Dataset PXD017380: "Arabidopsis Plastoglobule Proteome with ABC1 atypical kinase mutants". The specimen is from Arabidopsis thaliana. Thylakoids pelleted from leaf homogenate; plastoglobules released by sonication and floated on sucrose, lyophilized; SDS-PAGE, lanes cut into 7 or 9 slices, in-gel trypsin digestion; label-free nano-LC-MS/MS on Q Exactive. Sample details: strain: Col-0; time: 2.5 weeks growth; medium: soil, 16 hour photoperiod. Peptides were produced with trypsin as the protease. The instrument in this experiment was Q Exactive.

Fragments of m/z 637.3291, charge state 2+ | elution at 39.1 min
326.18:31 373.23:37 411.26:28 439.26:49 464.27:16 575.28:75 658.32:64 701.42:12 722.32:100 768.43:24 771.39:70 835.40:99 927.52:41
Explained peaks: 575.28 [y(5)], 722.32 [y(6) +M[Oxidation]], 835.40 [y(7) +L], 326.18 [b(3) +[Gln->pyro-Glu]-QTL], 439.26 [b(4) +L], 658.32 [y(6)-CH4SO], 411.26 [a(4)]
Best candidate: [Gln->pyro-Glu]-QTLLLM[Oxidation]SDTPR - 90%
Mods: cyclisation to pyroglutamate on the N-terminus and oxidation on M6
Formula: C54H92N14O19S
Intensity explained: 69%
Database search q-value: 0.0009
Observed mass: 1272.644 Da
Stretches of unproven order: Q1-L3, S7-R11